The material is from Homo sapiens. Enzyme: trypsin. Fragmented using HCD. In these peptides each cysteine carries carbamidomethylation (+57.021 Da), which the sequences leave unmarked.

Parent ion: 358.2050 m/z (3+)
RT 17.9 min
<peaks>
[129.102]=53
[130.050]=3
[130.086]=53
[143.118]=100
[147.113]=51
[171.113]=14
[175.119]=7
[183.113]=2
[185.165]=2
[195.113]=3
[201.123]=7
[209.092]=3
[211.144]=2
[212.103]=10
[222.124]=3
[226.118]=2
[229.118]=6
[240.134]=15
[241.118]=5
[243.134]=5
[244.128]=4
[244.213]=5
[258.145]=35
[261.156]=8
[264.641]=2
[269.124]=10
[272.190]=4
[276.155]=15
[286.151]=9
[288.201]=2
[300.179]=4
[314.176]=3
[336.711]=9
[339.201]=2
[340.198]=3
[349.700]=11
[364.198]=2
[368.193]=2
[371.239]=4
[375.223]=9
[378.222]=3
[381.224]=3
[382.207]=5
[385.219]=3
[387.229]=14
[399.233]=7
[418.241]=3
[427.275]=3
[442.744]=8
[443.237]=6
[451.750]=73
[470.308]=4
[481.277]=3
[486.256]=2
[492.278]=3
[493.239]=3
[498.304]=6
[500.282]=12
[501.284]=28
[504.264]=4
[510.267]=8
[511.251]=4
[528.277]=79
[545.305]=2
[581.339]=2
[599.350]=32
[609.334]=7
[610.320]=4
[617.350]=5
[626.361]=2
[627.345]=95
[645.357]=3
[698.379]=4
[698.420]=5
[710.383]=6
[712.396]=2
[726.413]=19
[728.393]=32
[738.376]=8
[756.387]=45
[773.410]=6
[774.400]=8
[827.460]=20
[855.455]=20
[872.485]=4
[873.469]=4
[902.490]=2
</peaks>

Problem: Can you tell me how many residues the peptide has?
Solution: Residues: 9.

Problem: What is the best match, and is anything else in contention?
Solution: AVERLEVEK
Conf.: 99%

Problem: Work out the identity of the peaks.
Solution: 143.118 a2; 528.277 int(ERLE); 451.750 y7^2; 129.102 y1-H2O; 130.086 y1-NH3; 147.113 y1; 258.145 y2-H2O; 501.284 y8^2; 276.155 y2; 171.113 b2; 387.229 y6^2; 375.223 y3; 286.151 int(ER); 442.744 y7-H2O^2; 399.233 b7^2; 201.123 int(VE-CO); 443.237 y7-NH3^2; 229.118 int(VE); 498.304 int(VERL); 617.350 y5; 243.134 int(LE); 698.379 b6; 504.264 y4; 378.222 y6-H2O^2; 385.219 int(VER); 492.278 y8-H2O^2; 902.490 y7; 486.256 y4-H2O

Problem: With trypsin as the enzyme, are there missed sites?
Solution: 1, on the C-terminal side of R4.

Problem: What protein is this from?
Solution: Vigilin (HDLBP, Q00341), residues 223 to 231.

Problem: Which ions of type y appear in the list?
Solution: y1, y2, y3, y4, y5, y6, y7 and y8.

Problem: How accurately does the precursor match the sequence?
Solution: Theoretical m/z = 358.2048, thus error = +0.7 ppm.